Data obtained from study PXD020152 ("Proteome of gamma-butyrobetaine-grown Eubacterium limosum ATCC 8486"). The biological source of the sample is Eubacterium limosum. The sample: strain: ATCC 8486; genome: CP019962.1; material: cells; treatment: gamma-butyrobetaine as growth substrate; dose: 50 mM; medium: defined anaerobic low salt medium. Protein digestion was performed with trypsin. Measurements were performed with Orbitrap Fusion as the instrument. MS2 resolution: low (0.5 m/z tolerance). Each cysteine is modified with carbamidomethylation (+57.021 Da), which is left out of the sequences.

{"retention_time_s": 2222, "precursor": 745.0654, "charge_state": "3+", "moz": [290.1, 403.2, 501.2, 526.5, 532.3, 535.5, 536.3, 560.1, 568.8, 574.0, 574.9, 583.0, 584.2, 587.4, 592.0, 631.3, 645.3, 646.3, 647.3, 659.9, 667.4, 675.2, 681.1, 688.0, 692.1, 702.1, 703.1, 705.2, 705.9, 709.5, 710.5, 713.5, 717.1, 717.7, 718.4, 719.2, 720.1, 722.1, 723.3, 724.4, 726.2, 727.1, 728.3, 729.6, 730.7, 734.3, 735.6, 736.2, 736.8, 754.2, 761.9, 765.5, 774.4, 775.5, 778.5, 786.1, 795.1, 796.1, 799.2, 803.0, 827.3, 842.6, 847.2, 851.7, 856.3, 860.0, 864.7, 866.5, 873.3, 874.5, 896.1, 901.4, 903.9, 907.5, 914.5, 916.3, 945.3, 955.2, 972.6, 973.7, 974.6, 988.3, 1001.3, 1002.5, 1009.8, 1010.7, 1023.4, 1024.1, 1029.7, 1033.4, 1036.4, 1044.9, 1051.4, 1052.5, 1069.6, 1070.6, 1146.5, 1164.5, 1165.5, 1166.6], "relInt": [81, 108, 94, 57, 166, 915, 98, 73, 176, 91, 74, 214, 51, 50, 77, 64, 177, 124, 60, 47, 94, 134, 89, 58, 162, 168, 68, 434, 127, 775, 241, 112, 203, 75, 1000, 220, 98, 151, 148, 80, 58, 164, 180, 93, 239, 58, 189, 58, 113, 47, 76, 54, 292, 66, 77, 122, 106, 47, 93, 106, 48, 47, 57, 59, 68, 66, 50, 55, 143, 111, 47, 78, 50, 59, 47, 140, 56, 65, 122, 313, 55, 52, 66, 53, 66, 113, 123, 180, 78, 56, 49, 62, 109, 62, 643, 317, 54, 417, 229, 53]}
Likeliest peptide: MKYEIIGDTLPVVELELDR
P(correct): 0.99
Chemical formula: C100H165N23O32S
Monoisotopic mass: 2232.1712 Da
Precursor mass error: +1.4 ppm
Share of listed intensity explained: 36%
Bonds covered: 9 of 18
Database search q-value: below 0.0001
Source protein: TIGR00266 family protein (B2M23_05970, A0AAC9QSW6)
Residues: 1-19
Species: Eubacterium limosum
Peaks accounted for:
y9^2+: 535.5
y9: 1069.6
b10: 1164.5
y9 isotope: 1070.6
y6: 774.4
b13^2+: 730.7
b10 isotope: 1165.5
b10^2+ or y10-H2O^2+: 583.0
y13^2+: 728.3
y5: 645.3
y4: 532.3
y7: 873.3
b16^2+: 916.3
y8 or b17^2+: 972.6
b14-H2O^2+: 786.1
y3: 403.2
b14^2+: 795.1
b10-H2O^2+: 574.0
b12^2+: 681.1
y2: 290.1
y10^2+: 592.0
b6: 778.5
y6 isotope: 775.5